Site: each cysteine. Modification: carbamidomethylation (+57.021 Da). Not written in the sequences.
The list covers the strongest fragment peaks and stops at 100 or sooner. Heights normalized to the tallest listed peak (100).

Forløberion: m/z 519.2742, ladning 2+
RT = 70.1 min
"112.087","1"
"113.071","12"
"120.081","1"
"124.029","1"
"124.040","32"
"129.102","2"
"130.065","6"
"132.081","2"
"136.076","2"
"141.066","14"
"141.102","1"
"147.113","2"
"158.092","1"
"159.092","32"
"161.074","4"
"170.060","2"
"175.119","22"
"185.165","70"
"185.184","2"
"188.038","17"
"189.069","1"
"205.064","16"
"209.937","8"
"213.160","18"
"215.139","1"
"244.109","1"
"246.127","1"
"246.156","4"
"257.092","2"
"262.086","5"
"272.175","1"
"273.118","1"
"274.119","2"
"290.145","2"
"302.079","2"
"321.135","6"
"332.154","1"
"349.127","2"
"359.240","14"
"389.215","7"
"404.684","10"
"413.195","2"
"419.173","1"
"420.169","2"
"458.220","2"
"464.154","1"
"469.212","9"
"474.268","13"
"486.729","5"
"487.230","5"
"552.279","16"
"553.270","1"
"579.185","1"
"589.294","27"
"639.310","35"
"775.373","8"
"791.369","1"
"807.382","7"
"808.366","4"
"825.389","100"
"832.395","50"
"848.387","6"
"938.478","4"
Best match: VIWSYVDR
How sure: confident, 99%
Error: -0.3 ppm | Intensity explained: 53% | Cleavages seen: 7 of 7 | Order not shown by the fragments: none
Peak identities: [(825.389, "y(6)"), (185.165, "a(2)"), (639.310, "y(5)"), (159.092, "imm. W"), (175.119, "y(1)"), (213.160, "b(2)"), (552.279, "y(4)"), (404.684, "y(6)-NH3²⁺"), (807.382, "y(6)-H2O"), (389.215, "y(3)"), (808.366, "y(6)-NH3"), (938.478, "y(7)"), (290.145, "y(2)"), (274.119, "internal WS"), (136.076, "imm. Y"), (413.195, "y(6)²⁺"), (273.118, "y(2)-NH3"), (158.092, "y(1)-NH3"), (112.087, "imm. R-NH3")]
Looks chimeric with: GM[Oxidation]GWDDLAR [z=2] - b(2) 205.064, y(2) 246.156, b(3) 262.086, y(3) 359.240, y(4) 474.268, y(5) 589.294, y(6) 775.373, y(7) 832.395

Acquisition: Sample source (organism): Arabidopsis thaliana. Tissues homogenized, trypsin digested; full proteome fractionated by hydrophilic strong anion exchange (24 fractions), phosphopeptides IMAC-enriched and basic RP fractionated; native SEC (Superose 6, 80 fractions); DDA on Q Exactive HF. The enzyme used for digestion was trypsin. The peptide ions were fragmented by HCD; the mass spectrometer was Q Exactive HF.